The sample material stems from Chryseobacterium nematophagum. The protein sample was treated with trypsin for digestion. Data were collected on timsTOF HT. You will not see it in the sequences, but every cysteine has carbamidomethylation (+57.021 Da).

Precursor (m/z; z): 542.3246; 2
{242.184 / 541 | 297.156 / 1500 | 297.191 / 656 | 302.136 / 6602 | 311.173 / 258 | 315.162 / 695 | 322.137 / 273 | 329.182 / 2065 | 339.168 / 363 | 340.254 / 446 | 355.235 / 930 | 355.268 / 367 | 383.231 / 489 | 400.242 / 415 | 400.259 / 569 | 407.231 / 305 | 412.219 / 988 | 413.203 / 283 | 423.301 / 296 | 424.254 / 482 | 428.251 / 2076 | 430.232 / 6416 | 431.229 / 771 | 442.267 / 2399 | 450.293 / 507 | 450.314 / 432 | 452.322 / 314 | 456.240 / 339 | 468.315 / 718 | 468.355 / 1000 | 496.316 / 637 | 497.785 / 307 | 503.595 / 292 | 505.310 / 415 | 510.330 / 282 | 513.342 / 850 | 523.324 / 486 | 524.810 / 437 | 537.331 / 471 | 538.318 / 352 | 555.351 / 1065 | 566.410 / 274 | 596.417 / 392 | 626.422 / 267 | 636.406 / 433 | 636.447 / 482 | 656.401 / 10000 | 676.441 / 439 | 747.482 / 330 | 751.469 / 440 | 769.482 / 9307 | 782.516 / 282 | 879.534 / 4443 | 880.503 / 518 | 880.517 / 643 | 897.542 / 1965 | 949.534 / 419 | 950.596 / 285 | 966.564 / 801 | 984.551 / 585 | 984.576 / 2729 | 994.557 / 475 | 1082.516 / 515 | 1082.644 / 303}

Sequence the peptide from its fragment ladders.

Precursor m/z 542.3246, charge 2+, neutral mass 1082.635 Da.

y series, read from the C-terminus, beginning at water plus a proton (19.018):
y? 302.136: +283.118 = a gap (could be P + W, in either order)
y? 430.232: +128.096 = K
y? 656.401: +226.169 = possibly L/I + L/I
y? 769.482: +113.081 = L/I
y? 897.542: +128.060 = Q
y? 984.576: +87.034 = S
Remainder from the last y ion to MH+: 99.07 = V

The b series is read from the N-terminus and starts from a proton (1.007):
b? 315.162: +314.155 = a gap (could be K + W, or Q + W, in either order)
b? 428.251: +113.089 = L/I
b? 782.516: +354.265 = a stretch of undetermined residues
b? 950.596: +168.080 = a gap (could be A + P, in either order)
End of the b ladder to MH+ - H2O: 115.04 = D

So far the sequence reads VSQL(226.169 Da)K(168.080 Da)D, with masses in place of the unread parts. Read L as L or I.

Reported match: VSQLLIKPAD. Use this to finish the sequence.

- LI: calculated 226.168, observed 226.169
- PA: calculated 168.090, observed 168.080
Total: 1082.634 Da calculated, 1082.635 Da from the precursor.

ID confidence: high
Annotation: b3-H2O (297.156); KPA internal (297.191); y3 (302.136); SQL-H2O internal (311.173); b3 (315.162); SQL internal (329.182); QLL internal (355.235); a4 (400.259); y4-H2O (412.219); y4-NH3 (413.203); b4 (428.251); y4 (430.232); SQLL internal (442.267); LIKP internal (452.322); LLIK internal (468.355); b5-H2O (523.324); b6-H2O (636.406); y6 (656.401); y7-H2O (751.469); y7 (769.482); b7 (782.516); y8-H2O (879.534); y8-NH3 (880.517); y8 (897.542); b9 (950.596); y9-H2O (966.564); y9 (984.576)